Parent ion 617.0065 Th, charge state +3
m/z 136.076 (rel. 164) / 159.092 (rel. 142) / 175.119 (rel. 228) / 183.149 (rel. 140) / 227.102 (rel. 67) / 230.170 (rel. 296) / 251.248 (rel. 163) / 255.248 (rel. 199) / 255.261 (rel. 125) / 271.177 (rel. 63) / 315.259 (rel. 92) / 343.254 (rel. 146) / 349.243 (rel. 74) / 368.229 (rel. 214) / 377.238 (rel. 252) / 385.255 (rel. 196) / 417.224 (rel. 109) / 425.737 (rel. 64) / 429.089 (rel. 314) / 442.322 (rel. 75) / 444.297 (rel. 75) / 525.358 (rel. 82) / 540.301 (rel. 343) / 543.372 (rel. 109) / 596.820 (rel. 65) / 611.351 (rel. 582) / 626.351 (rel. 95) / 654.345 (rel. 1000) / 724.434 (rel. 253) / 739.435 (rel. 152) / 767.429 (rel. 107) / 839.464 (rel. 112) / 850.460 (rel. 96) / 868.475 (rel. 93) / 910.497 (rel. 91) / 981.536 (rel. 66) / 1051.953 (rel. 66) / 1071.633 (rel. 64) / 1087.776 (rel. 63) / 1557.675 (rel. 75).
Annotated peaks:
ion	m/z
b3+	654.345
y5+	611.351
b2+	540.301
intact tag	230.170
y6+	724.434
b1+	377.238
y1+	175.119
y3-NH3+	368.229
y3+	385.255
immonium Y	136.076
a4+	739.435
y7+	839.464
b4+	767.429
b5-H2O+	850.460
a3+	626.351
b5+	868.475
y8+	910.497
a1+	349.243
internal PE	227.102
y9+	981.536
y2-NH3+	271.177
Putative IDs:
  (tmt)-FYNITAADLPEPIR: 0.99
Chemical formula: C83[13C]4H134N19[15N]O24
Monoisotopic mass: 1847.9984 Da
Mass error: -0.4 ppm
Share of listed intensity explained: 68%
Bond coverage: 11 of 13
From protein: Glucuronokinase with putative uridyl pyrophosphorylase (A0A3Q2CA97)
Position in protein: 355-368
Protein's organism: Cyprinodon variegatus
Stretches of unproven order: P10-E11, P12-I13

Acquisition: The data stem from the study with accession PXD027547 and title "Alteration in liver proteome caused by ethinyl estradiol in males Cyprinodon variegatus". The material is from Cyprinodon variegatus. Sample details: run type: fraction series; material: liver; sex: male; TMT mix: 5 ethinyl estradiol 100 ng/L pools and 5 solvent control (DMSO) pools; time: 7 days exposure. Digestion: trypsin. Note that the instrument was LTQ Orbitrap Elite.